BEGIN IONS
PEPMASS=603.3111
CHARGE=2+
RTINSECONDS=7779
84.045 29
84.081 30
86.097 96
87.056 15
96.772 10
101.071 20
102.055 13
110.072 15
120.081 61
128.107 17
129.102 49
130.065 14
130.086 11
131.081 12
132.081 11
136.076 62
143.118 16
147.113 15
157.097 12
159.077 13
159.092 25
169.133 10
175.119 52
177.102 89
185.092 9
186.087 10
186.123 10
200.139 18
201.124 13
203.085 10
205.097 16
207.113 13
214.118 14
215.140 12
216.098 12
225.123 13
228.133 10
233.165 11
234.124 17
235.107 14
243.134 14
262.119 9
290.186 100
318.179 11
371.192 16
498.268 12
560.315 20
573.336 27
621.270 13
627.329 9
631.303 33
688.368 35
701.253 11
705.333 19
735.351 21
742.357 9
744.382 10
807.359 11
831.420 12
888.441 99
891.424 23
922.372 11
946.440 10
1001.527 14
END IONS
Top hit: (+57.02)-FLGSLPTEER (confidence 85%); else something unlisted (confidence 15%)
Modified residues: carbamidomethylation on the N-terminus
Precursor error: -1.0 ppm
Observed mass: 1204.608 Da
Fragment assignments: y1 at 175.119 | y5 at 631.303 | y6 at 744.382 | y7 at 831.420 | y8 at 888.441 | y9 at 1001.527 | b1 at 205.097 | b2 at 318.179 | a1 at 177.102 | a2 at 290.186 | int(SL) at 201.124 | immonium E-H2O at 84.045 | immonium L/I at 86.097 | immonium E at 102.055 | immonium F at 120.081

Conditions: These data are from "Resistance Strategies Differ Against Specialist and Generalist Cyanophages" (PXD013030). Experimental condition: organism: Synechococcus; treatment: cyanophage infection. Proteolysis: trypsin. For these measurements the instrument was Q Exactive and fragmentation was done by HCD.